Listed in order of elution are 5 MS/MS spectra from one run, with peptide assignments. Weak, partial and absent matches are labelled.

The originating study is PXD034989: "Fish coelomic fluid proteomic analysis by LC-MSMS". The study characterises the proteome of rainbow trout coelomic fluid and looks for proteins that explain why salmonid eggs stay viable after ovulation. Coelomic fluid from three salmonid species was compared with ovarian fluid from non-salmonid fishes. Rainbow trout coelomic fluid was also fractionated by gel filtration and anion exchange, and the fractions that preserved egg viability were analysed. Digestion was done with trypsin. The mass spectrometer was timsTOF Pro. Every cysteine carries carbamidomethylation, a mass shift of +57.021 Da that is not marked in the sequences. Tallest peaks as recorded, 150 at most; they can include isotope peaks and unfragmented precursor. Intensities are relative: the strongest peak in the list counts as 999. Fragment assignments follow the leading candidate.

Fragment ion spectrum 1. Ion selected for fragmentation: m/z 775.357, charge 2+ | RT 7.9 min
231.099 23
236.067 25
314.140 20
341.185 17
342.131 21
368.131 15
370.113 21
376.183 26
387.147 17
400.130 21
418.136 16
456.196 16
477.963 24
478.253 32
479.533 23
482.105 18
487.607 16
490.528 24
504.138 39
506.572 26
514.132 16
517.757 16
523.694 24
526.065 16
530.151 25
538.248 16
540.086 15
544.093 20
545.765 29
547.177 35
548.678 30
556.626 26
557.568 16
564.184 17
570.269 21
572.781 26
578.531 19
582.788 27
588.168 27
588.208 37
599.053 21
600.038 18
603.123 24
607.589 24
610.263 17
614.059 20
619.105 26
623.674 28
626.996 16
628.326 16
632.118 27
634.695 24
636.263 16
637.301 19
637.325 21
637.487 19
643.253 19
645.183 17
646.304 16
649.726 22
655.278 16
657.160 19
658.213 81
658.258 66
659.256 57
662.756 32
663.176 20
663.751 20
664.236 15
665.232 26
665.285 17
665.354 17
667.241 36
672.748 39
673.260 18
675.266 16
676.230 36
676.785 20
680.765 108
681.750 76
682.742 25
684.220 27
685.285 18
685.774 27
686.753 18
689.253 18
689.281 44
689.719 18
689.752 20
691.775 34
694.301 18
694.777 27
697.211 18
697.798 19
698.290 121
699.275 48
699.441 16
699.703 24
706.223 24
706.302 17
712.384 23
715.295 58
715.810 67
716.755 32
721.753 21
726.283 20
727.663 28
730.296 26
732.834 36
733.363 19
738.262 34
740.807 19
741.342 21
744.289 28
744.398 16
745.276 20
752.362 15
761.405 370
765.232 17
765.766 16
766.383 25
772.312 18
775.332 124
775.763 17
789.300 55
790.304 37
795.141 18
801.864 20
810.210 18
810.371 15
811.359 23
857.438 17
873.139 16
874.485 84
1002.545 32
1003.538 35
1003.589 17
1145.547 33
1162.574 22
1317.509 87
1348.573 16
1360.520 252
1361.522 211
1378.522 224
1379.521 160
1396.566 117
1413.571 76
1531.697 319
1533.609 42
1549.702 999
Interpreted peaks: a2+ = 231.099, y4+ = 478.253, b4-H2O+ = 530.151, y11-H2O++ = 572.781, y12-H2O++ = 637.301, y12++ = 646.304, b6-H2O+ = 658.213, b6+ = 676.230, y7+ = 761.405, b7+ = 789.300, b7+ 13C = 790.304, y8+ = 874.485, y10+ = 1002.545, y11-NH3+ = 1145.547, y11+ = 1162.574, precursor+ = 1549.702
Possible peptides:
* EEECGALPSVHHGK, 0.90
Explained intensity: 28%
Backbone bonds with an ion: 6 of 13
Residues whose order the peaks leave open: G5-A6, P8-V10, H11-K14

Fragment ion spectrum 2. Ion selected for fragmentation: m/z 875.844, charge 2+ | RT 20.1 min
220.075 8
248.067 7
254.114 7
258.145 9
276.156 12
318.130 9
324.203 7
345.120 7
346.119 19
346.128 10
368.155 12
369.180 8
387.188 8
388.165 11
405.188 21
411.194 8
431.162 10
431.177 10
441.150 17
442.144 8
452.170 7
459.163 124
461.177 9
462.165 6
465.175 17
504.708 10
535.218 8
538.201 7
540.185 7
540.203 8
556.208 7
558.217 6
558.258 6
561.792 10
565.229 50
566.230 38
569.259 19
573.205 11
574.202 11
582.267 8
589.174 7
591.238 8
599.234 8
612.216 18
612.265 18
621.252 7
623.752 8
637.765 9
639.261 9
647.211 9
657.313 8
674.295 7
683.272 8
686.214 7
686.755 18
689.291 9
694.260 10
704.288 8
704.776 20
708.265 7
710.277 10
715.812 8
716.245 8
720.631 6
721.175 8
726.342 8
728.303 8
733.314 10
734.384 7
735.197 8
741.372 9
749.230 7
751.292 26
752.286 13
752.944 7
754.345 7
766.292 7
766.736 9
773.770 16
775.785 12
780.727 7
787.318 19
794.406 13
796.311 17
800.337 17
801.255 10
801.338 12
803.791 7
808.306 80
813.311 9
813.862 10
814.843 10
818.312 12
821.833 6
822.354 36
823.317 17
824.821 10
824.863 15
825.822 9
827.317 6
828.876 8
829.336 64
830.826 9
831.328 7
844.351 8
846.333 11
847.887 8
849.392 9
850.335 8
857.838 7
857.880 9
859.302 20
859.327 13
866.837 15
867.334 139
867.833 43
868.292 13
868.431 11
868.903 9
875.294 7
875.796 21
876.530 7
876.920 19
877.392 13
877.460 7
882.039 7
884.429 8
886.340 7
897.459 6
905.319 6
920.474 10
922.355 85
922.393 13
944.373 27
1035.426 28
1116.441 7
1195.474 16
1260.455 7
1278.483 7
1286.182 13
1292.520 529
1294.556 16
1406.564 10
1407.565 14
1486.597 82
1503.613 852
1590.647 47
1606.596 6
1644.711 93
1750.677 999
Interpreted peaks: a2+ = 220.075, b2+ = 248.067, y2-H2O+ = 258.145, y2+ = 276.156, b3+ = 345.120, y3-H2O+ = 387.188, y3-NH3+ = 388.165, b4-H2O+ = 441.150, b4-NH3+ = 442.144, b4+ = 459.163, b5-H2O+ = 538.201, b5+ = 556.208, y4+ = 565.229, y4+ 13C = 566.230, internal PNPCL = 582.267, y11-H2O++ = 637.765, y5+ = 694.260, b6+ = 716.245, y6+ = 751.292, y14-NH3++ = 787.318, a7+ = 801.338, y7+ = 808.306, b7+ = 829.336, precursor-H2O++ = 866.837, precursor-NH3++ = 867.334, precursor-NH3++ 13C = 867.833, y8-NH3+ = 905.319, y8+ = 922.355, y9+ = 1035.426, y10+ = 1195.474, y11+ = 1292.520, y12+ = 1406.564, y12+ 13C = 1407.565, y13-NH3+ = 1486.597, y13+ = 1503.613, y14+ = 1590.647, precursor+ = 1750.677
Possible peptides:
* CSPNPCLNGGECEEK, 0.99
Explained intensity: 73%
Backbone bonds with an ion: 12 of 14
Residues whose order the peaks leave open: C12-E13, E14-K15

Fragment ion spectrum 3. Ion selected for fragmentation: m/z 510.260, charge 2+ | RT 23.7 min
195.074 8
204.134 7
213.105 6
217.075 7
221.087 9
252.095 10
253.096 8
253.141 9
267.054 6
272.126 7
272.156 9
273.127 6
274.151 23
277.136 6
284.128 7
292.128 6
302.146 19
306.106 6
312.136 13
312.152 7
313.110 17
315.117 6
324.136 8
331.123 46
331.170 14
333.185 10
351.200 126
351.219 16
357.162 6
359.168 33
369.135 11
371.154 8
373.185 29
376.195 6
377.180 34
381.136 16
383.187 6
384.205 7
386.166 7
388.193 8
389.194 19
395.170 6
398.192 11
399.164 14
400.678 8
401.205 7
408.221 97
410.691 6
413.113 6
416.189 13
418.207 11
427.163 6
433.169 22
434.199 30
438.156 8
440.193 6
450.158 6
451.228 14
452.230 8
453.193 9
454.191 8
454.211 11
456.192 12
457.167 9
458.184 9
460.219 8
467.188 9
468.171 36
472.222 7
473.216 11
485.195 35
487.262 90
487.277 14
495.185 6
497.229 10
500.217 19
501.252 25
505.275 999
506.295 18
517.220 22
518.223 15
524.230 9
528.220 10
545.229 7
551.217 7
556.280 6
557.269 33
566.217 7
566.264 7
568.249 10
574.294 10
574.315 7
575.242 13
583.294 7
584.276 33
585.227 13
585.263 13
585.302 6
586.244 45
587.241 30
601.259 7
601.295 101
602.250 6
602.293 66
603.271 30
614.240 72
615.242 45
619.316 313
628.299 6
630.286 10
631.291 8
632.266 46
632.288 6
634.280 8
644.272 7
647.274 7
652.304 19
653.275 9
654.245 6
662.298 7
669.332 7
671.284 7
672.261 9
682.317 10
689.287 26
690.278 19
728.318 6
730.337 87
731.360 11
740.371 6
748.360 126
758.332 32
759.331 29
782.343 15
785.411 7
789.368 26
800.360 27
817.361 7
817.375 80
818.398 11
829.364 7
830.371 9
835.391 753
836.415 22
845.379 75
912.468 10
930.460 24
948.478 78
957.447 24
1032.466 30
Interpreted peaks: y2+ = 204.134, y5++ = 253.141, b3+ = 272.156, internal PGF = 302.146, internal SEN-H2O = 313.110, internal SEN = 331.123, y3+ = 351.200, internal PGFG = 359.168, b4-H2O+ = 383.187, b4+ = 401.205, y4+ = 408.221, internal NPGF = 416.189, b5-H2O+ = 497.229, precursor-H2O++ = 501.252, y5+ = 505.275, y6+ = 619.316, y7+ = 748.360, y8-H2O+ = 817.375, y8+ = 835.391, y9-H2O+ = 930.460, y9+ = 948.478
Possible peptides:
* ALSENPGFGK, 0.99
Explained intensity: 57%
Backbone bonds with an ion: 8 of 9
Residues whose order the peaks leave open: G9-K10

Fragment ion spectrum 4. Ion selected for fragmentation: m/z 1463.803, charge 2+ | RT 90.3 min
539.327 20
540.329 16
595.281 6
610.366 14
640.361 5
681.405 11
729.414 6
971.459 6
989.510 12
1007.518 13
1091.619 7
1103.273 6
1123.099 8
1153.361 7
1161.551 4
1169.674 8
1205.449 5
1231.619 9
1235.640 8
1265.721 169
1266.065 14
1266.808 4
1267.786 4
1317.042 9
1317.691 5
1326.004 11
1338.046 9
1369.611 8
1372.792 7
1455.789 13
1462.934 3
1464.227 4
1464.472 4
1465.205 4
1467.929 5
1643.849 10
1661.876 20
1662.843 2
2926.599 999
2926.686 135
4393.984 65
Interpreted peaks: y5+ = 539.327, b6+ = 595.281, y6+ = 610.366, y7+ = 681.405, b10-NH3+ = 989.510, y13+ = 1265.721, b16-H2O+ = 1643.849, b16+ = 1661.876, precursor+ = 2926.599
Possible peptides:
* YSGTSVQALVVEVNTIPPPPPVAAPGPLR, 0.60

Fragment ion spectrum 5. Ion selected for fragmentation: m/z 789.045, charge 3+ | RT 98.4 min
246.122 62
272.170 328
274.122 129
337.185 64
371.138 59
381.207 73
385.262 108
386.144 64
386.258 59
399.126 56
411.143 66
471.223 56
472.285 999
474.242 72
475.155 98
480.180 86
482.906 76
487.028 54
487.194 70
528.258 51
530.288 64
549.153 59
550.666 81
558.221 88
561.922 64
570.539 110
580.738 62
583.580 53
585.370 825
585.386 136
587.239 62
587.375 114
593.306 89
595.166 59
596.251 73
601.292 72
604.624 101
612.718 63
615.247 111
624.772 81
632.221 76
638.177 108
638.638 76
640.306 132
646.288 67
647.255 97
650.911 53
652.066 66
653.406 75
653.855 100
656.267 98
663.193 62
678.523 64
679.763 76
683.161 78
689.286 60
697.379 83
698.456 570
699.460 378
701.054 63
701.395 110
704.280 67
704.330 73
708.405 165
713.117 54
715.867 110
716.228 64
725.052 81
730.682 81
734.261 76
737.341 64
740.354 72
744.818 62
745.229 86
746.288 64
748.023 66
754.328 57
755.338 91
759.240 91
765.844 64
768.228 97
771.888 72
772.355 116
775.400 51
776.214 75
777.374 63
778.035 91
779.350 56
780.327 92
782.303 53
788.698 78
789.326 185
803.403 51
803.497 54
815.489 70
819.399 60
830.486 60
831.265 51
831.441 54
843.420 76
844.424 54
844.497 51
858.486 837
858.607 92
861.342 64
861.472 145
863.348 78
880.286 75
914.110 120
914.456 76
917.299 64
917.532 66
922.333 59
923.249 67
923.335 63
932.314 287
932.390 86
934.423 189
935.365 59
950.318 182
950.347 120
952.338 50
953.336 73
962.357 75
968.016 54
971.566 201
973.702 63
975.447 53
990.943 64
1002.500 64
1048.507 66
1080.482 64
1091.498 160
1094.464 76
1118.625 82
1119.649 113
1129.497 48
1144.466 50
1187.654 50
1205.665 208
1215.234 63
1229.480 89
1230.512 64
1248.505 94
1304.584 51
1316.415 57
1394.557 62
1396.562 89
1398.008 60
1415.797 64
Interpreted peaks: y2+ = 272.170, internal IC = 274.122, y3+ = 385.262, b3-NH3+ = 399.126, y4+ = 472.285, b4+ = 487.194, y5+ = 585.370, y6+ = 698.456, y6+ 13C = 699.460, y12++ = 708.405, b6+ = 734.261, b7-H2O+ = 831.265, y7+ = 858.486, a8+ = 922.333, a8+ 13C = 923.335, b8-H2O+ = 932.314, b8+ = 950.318, y8+ = 971.566, y9+ = 1118.625, y10-H2O+ = 1187.654, y10+ = 1205.665, b11-H2O+ = 1229.480, b12+ = 1394.557, y12+ = 1415.797
Possible peptides:
* WNDASCDTPLSFICLISIPR, 0.99
Explained intensity: 38%
Backbone bonds with an ion: 12 of 19
Residues whose order the peaks leave open: W1-A4, S5-C6, D7-T8, P9-L10, P19-R20